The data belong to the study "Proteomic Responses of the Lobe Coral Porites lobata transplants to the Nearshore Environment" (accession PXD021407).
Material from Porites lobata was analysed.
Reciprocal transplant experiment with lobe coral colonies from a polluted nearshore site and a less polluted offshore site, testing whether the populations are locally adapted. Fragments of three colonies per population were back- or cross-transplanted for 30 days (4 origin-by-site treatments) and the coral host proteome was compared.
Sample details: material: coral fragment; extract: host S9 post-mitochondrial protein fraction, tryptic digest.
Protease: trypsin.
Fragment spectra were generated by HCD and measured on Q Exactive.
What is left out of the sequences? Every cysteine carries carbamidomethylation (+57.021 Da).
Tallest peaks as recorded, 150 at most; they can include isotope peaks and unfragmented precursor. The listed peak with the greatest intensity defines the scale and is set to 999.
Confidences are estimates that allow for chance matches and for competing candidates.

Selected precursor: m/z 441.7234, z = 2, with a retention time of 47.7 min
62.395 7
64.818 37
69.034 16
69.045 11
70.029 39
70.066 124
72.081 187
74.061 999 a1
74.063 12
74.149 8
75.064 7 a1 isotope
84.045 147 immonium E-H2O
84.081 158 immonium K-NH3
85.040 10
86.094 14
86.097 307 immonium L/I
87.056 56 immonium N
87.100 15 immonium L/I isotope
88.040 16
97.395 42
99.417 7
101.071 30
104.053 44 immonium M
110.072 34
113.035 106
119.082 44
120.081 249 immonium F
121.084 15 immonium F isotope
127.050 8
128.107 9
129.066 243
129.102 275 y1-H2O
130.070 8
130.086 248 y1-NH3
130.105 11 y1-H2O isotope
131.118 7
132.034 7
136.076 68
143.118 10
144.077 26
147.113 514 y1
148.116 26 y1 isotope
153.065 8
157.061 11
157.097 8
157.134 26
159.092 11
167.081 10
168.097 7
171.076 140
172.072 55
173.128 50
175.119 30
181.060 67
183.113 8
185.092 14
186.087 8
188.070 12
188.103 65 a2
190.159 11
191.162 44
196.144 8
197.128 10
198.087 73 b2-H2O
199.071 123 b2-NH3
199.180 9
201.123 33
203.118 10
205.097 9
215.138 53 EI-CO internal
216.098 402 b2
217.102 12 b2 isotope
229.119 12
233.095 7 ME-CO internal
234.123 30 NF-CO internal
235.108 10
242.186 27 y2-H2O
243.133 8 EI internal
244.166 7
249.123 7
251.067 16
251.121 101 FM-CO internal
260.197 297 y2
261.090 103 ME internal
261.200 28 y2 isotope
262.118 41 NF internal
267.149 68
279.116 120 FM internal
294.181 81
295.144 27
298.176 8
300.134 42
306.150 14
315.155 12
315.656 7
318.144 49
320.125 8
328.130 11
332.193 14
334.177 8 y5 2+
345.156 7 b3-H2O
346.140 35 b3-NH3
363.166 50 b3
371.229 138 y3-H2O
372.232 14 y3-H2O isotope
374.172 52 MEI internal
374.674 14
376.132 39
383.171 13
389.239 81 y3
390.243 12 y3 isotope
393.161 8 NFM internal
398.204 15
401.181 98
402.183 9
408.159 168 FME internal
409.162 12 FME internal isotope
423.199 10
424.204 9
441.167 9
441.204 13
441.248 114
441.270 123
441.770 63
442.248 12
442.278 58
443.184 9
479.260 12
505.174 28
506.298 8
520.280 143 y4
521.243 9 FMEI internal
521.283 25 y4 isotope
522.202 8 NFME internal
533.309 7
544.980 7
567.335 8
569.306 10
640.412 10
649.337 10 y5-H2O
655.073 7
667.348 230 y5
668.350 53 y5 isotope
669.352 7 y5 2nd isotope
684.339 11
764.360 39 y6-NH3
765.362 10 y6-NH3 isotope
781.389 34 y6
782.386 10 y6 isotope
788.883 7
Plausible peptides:
1. TNFMEIK | confident, 99%
Monoisotopic mass: 881.4317 Da
Error: +0.6 ppm
Matched intensity: 67%
Bonds covered: 6 of 6
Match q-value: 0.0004
Order not fixed by the main ion series: none